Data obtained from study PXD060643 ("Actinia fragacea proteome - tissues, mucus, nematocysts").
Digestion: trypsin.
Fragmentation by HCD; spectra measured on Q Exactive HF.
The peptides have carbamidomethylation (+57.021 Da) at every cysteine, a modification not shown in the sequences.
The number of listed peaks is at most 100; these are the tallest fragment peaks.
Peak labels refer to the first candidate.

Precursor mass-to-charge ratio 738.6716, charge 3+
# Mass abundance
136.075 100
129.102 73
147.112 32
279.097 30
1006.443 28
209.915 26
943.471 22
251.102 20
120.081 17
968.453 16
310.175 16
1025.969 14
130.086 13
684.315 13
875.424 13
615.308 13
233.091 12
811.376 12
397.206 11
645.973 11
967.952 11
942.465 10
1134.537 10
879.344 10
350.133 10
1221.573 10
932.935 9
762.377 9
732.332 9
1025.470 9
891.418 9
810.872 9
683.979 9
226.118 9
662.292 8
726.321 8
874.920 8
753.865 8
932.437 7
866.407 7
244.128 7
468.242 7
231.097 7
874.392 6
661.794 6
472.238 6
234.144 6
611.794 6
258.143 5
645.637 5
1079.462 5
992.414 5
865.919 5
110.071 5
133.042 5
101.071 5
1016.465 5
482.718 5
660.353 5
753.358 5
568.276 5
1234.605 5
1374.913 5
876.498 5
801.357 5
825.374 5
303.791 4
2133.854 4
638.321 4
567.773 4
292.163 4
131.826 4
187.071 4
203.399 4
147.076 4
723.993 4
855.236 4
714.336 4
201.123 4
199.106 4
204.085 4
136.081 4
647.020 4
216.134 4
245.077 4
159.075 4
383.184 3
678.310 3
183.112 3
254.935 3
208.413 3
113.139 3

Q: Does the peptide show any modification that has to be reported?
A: No modification to report.

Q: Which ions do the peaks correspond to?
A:
ion	m/z
immonium F	120.081
y1-18	129.102
y1-17	130.086
immonium Y	136.075
y2-17(2+)	147.076
y1	147.112
internal-AS	159.075
internal-LS-18	183.112
internal-DA	187.071
y3(2+)	199.106
internal-LS	201.123
internal-SK	216.134
internal-DK	244.128
internal-DE	245.077
a2	251.102
b2	279.097
y2-18	292.163
y2	310.175
b3	350.133
y3	397.206
y4	468.242
y9(2+)	567.773
y9(2+) iso1	568.276
y5	615.308
b12(2+)	662.292
y13(2+)	753.865
y6	762.377
y14(2+)	811.376
y15-18(2+)	866.407
y7-17	874.392
y15(2+)	875.424
y7	891.418
y16(2+)	932.935
y17(2+)	968.453
y8	1006.443
y18(2+)	1025.969
y9	1134.537
y10	1221.573

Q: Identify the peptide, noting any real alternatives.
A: YDADKDGDLSKDEFFASYK (90%)

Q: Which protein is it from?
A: Reticulocalbin-2-like (LOC116288785, A0A6P8HFX3, Actinia tenebrosa), residues 265 to 283.